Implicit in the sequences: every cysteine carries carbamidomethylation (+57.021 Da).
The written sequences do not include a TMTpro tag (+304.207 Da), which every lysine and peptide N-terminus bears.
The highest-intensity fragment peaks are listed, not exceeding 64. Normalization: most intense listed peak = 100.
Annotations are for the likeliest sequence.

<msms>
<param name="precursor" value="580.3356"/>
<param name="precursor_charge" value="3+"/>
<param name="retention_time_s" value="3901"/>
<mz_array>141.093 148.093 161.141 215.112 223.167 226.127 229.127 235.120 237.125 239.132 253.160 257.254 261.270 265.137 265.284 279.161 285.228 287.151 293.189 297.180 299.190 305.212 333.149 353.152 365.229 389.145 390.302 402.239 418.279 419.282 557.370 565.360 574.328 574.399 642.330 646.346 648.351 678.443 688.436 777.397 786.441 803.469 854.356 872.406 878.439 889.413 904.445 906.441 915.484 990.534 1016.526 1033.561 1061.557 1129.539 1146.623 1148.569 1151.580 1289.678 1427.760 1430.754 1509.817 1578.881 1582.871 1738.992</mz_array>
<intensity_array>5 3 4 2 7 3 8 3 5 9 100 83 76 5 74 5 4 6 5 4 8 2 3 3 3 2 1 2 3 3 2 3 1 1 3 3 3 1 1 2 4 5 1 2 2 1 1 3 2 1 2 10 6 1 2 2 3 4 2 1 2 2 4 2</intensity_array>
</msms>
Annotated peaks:
305.212	cleaved tag
390.302	a1
402.239	b4²⁺
557.370	b2-NH3
565.360	y2
574.328	prec-H2O³⁺
574.399	b2
678.443	y3
688.436	b3
786.441	b4-NH3
803.469	b4
915.484	b5-NH3
1033.561	y6-H2O
1061.557	b6
1148.569	y7-NH3
1738.992	prec
First choice: IRNDEELNK
Reliability: moderate
Competing matches: none found

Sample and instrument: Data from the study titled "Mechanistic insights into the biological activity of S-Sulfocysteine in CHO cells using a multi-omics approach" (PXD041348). The sample originates from Cricetulus griseus. Experimental condition: run type: fraction series; strain: CHO-K1 GS; material: cells; extract: tryptic peptides, high pH reversed-phase fraction; fraction: fraction 2. Cleaved with trypsin. Data acquired on timsTOF Pro.